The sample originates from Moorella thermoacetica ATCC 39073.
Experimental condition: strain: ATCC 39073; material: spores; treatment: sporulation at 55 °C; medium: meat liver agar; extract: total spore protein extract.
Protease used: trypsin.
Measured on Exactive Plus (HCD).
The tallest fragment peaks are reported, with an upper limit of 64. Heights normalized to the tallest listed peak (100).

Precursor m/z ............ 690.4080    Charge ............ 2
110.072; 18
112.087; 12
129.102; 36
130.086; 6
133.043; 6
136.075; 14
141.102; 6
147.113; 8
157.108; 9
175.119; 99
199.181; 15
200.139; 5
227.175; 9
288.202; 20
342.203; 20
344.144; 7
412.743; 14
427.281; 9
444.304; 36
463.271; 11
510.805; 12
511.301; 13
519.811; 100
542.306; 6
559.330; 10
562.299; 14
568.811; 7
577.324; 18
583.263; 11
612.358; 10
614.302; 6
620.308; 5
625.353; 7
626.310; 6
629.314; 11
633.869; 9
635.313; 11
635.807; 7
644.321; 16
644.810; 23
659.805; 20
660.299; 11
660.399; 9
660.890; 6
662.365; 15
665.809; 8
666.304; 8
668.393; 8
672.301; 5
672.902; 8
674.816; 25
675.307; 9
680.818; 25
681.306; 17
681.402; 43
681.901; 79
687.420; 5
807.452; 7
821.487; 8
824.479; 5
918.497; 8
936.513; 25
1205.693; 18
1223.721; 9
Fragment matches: 175.119 y1 +R, 444.304 y3 +LR, 559.330 y4 +D, 687.420 y5 +K, 824.479 y6 +H, 412.743 y6++, 463.271 y7++ +T, 519.811 y8++ +L, 577.324 y9++ +D, 633.869 y10++ +L, 227.175 b2 +IL, 342.203 b3 +D, 821.487 b7, 936.513 b8 +D, 1205.693 b10 +LR, 157.108 y1-H2O, 427.281 y3-NH3, 542.306 y4-NH3, 807.452 y6-NH3, 510.805 y8-H2O++, 511.301 y8-NH3++, 568.811 y9-NH3++, 625.353 y10-NH3++, 918.497 b8-H2O, 199.181 a2, 681.402 prec-H2O++, 681.901 prec-NH3++, 110.072 imm H, 112.087 imm R-NH3
Candidate peptides:
- ILDLTHKDLRR - confident
Mods: none | Formula: C60H106N20O17 | Calculated monoisotopic mass: 1378.8045 Da | Mass error: -2.2 ppm | Intensity explained: 61% | Bond coverage: 9 of 10 | Precursor neutral mass: 1378.801 Da | Residues whose order the peaks leave open: L9-R10